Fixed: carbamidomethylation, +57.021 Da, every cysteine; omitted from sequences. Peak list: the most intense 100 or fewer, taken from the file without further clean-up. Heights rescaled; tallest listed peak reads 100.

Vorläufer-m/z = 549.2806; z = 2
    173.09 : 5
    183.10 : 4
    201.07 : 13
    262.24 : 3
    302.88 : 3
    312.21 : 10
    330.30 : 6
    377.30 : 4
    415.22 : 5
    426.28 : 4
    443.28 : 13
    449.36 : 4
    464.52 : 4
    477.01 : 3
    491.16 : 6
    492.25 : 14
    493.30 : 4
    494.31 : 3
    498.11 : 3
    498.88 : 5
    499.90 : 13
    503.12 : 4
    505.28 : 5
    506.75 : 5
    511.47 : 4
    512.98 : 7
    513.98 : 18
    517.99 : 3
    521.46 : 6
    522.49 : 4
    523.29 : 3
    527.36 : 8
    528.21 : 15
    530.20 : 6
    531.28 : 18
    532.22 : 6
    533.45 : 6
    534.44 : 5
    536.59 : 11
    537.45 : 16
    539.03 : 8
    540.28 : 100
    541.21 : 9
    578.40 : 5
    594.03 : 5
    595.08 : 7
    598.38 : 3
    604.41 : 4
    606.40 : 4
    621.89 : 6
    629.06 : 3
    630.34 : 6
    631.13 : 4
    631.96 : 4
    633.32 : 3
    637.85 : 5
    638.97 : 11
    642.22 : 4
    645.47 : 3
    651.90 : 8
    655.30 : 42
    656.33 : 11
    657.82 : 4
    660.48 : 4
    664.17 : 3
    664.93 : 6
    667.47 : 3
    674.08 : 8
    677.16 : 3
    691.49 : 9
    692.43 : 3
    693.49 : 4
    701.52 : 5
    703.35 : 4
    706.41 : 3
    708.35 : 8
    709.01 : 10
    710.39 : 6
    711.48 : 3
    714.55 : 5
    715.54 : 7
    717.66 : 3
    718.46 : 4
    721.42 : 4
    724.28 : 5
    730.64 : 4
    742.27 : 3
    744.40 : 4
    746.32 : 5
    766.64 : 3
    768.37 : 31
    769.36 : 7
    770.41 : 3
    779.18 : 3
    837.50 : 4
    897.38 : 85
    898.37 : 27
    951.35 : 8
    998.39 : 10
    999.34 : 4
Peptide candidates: {"VTELYDMVK": "99%"}
Mods: none; Calculated mass: 1096.5474 Da; Error: -0.7 ppm; Intensity explained: 48%; Neutral mass: 1096.547 Da; Order not fixed by the main ion series: M7-V8
Annotation: 173.09 a2, 183.10 b2-H2O, 201.07 b2, 312.21 b3-H2O, 377.30 y3, 443.28 b4, 492.25 y4, 493.30 y4 isotope, 499.90 y8 2+, 540.28 prec-H2O 2+, 655.30 y5, 656.33 y5 isotope, 703.35 b6-H2O, 768.37 y6, 769.36 y6 isotope, 897.38 y7, 898.37 y7 isotope, 951.35 b8, 998.39 y8, 999.34 y8 isotope

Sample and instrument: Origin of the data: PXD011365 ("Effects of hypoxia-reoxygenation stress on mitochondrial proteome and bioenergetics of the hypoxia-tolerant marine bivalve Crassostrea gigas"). Taxon: Magallana gigas. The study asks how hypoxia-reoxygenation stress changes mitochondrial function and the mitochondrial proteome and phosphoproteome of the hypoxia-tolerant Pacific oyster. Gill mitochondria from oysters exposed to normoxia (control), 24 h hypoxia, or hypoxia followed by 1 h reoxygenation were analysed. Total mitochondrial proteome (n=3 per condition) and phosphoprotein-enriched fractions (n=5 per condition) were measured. Sample details: material: gill mitochondria; extract: phosphoprotein-enriched mitochondrial proteins. Cleavage enzyme: trypsin. The fragment scans are low resolution (about ±0.5 m/z).